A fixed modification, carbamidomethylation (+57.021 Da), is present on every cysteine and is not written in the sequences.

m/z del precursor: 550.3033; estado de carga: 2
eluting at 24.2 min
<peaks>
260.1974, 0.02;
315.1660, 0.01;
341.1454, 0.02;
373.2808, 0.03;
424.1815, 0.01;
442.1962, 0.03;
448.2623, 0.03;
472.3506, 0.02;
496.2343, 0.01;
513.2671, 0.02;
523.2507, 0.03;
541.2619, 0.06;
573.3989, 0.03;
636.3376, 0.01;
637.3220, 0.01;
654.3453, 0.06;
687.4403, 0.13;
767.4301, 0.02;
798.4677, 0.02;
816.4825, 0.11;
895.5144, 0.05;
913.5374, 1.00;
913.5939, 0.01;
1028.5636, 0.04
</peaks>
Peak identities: 260.1974 is y2, 315.1660 is internal NTV, 341.1454 is internal PEN, 373.2808 is y3, 442.1962 is internal PENT, 448.2623 is y8-18^2, 472.3506 is y4, 541.2619 is internal PENTV, 573.3989 is y5, 654.3453 is internal PENTVI, 687.4403 is y6, 798.4677 is y7-18, 816.4825 is y7, 913.5374 is y8, 1028.5636 is y9
Matches:
* ADPENTVILK (confidence 99%)
Modifications: none
Molecular formula: C48H82N12O17
Error: -0.0 ppm
Share of listed intensity explained: 90%
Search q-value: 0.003
Source protein: Probable peptidyl-prolyl cis-trans isomerase (ppi, Q57D43)
Peptide ends: one end was not made by the enzyme
Residues whose order the peaks leave open: L9-K10

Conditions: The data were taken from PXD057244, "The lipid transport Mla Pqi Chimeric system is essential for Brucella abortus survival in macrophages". Taxonomy: Brucella abortus. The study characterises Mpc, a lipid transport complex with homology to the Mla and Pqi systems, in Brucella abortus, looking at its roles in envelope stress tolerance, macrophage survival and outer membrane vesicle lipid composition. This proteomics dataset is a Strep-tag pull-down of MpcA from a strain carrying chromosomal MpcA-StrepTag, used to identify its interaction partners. Experimental condition: material: cell lysate; extract: Strep-tag affinity pull-down of MpcA (MagStrep XT beads). The proteins underwent trypsin digestion. Measured on timsTOF Pro.